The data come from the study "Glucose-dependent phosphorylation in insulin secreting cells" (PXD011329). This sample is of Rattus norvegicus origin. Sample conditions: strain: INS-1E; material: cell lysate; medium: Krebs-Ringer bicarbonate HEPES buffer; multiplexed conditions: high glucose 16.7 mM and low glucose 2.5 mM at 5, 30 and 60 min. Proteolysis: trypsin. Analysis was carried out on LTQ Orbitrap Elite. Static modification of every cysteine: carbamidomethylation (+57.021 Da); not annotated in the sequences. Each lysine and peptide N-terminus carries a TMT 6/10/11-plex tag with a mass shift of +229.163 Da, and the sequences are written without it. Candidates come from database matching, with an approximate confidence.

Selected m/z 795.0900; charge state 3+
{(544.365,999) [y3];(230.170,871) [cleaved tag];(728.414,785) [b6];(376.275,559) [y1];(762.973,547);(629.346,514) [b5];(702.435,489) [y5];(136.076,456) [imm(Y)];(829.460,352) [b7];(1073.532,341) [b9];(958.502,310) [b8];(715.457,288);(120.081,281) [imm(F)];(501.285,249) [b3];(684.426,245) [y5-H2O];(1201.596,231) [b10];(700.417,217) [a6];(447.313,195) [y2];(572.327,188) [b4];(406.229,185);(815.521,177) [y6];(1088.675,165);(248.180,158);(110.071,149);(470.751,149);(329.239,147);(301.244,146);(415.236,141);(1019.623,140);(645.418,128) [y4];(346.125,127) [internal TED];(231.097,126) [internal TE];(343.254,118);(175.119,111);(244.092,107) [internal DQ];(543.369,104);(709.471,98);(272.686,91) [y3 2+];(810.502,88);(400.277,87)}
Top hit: AAEAGVTEDQYGFLGTPAK
Conf.: confident
Share of listed intensity explained: 74% | Bonds covered: 14 of 18 | Organism: Rattus norvegicus | Observed mass: 2382.248 Da | Residues the ladder does not order: A1-E3, Y11-F13